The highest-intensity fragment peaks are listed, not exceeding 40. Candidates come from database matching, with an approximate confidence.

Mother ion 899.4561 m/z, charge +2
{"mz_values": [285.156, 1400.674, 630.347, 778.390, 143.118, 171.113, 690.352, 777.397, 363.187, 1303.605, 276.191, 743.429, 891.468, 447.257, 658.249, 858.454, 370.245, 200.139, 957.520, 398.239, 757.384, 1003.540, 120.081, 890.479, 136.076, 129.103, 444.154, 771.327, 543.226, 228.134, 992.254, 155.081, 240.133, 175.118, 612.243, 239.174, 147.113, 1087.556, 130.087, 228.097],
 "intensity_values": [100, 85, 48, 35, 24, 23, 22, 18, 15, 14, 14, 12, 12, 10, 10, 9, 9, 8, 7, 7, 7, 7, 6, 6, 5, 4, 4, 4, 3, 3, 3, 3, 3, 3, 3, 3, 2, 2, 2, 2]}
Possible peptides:
1) GINLPGC[Carbamidomethyl]EVDLPAVSEK - 99%
PTMs: carbamidomethylation on C7; Calculated mass: 1796.8979 Da; Mass error: -0.1 ppm; Cleavages seen: 10 of 16; Measured neutral mass: 1796.898 Da
Fragment assignments: 129.103 = y1-H2O | 130.087 = y1-NH3 | 143.118 = a2 | 147.113 = y1 | 155.081 = internal-PG | 171.113 = b2 | 200.139 = internal-IN-CO | 228.134 = internal-IN | 285.156 = b3 | 363.187 = y3 | 370.245 = a4 | 398.239 = b4 | 444.154 = internal-PGC[Carbamidomethyl]E | 543.226 = internal-PGC[Carbamidomethyl]EV | 630.347 = y6 | 658.249 = internal-PGC[Carbamidomethyl]EVD | 743.429 = y7 | 757.384 = y14²⁺ | 858.454 = y8 | 957.520 = y9 | 1303.605 = y12 | 1400.674 = y13

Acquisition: In terms of species, the sample is from Trypanosoma brucei. Conditions of this sample: material: cells; time: bloodstream form. The digestion used trypsin. Acquisition instrument: Q Exactive. Where isotope peaks gave a fragment's charge, it was converted to its singly charged m/z.